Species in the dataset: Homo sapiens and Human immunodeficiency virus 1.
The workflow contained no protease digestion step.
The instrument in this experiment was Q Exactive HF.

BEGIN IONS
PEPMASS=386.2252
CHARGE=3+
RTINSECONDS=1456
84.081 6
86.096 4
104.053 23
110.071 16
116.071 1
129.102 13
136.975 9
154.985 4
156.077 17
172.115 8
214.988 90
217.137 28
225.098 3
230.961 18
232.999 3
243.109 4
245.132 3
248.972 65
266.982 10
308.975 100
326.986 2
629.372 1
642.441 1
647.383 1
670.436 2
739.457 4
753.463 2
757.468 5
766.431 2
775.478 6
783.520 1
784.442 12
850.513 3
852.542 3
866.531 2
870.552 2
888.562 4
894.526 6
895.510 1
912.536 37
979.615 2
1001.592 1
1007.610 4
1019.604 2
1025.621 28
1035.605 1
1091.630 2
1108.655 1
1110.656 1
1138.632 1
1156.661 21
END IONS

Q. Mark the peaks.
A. 84.081 [immonium K-NH3] | 86.096 [immonium L/I] | 104.053 [immonium M] | 110.071 [immonium H] | 156.077 [y1] | 217.137 [a2] | 225.098 [y2-H2O] | 243.109 [y2] | 245.132 [b2] | 766.431 [y7-H2O] | 784.442 [y7] | 894.526 [y8-H2O] | 895.510 [y8-NH3] | 912.536 [y8] | 1001.592 [b9] | 1007.610 [y9-H2O] | 1025.621 [y9] | 1156.661 [precursor]

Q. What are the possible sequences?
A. MLKGRKSLSH (near certain, 99%)

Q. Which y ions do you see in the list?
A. y1, y2, y7, y8 and y9.

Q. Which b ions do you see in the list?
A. b2 and b9.

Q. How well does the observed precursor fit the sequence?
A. By calculation the m/z is 386.2255, which means an error of -0.8 ppm.